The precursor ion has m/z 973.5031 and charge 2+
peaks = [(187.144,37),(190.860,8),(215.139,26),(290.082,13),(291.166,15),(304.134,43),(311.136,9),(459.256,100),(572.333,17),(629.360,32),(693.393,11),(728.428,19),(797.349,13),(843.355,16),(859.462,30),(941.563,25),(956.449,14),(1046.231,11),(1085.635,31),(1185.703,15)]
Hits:
1. TIEEC(cam)EVILMVGLPASGK, 0.90
Precursor mass error: +0.8 ppm
Explained intensity: 72%
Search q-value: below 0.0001
Observed mass: 1944.992 Da
Assignments: 459.256 -> y5 | 187.144 -> a2 | 629.360 -> y7 | 1085.635 -> y11 | 859.462 -> y9 | 215.139 -> b2 | 728.428 -> y8 | 572.333 -> y6 | 843.355 -> b7-H2O | 291.166 -> y3 | 956.449 -> b8-H2O | 290.082 -> int. EC(cam)

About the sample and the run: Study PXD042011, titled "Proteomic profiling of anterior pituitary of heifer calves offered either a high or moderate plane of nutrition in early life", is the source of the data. Species sampled: Bos taurus. Conditions of this sample: material: anterior pituitary; time: 21 weeks of age. The enzyme used for digestion was trypsin. Fragmentation: HCD; instrument: Q Exactive HF.